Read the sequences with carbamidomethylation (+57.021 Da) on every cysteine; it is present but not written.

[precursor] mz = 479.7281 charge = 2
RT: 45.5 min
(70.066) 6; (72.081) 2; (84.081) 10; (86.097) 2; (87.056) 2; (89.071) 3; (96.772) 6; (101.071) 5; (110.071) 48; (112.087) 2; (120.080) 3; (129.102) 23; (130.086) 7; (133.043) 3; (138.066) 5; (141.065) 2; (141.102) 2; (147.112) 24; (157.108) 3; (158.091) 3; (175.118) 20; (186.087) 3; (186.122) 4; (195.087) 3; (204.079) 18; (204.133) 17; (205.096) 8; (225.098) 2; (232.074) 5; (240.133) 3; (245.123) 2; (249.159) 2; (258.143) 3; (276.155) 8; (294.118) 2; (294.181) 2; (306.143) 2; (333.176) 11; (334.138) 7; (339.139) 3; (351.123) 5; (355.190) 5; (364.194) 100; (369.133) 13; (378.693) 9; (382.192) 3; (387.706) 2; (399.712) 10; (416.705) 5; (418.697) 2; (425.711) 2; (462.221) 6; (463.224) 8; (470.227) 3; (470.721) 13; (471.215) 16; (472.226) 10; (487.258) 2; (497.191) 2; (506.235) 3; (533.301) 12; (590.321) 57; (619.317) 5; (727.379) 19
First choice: CAHGATVSR, very high
Mods: only the fixed ones
Calculated monoisotopic mass: 957.4450 Da
Precursor error: -3.5 ppm
Bond coverage: 6 of 8
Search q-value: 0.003
Order not fixed by the main ion series: T6-S8
Peaks accounted for: {"72.081": "imm V", "110.071": "imm H", "112.087": "imm R-NH3", "133.043": "a1", "157.108": "y1-H2O", "158.091": "y1-NH3", "175.118": "y1", "195.087": "int HG", "204.079": "a2", "232.074": "b2", "245.123": "y2-NH3", "351.123": "b3-H2O", "355.190": "y7-H2O²⁺", "364.194": "y7²⁺", "369.133": "b3", "399.712": "y8²⁺", "470.721": "precursor-H2O²⁺", "471.215": "precursor-NH3²⁺", "497.191": "b5", "533.301": "y5", "590.321": "y6", "727.379": "y7"}

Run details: Recorded for this sample: organism: Synechococcus; treatment: cyanophage infection. Proteins were subjected to digestion with trypsin. Mass spectrometer Q Exactive, fragmentation HCD.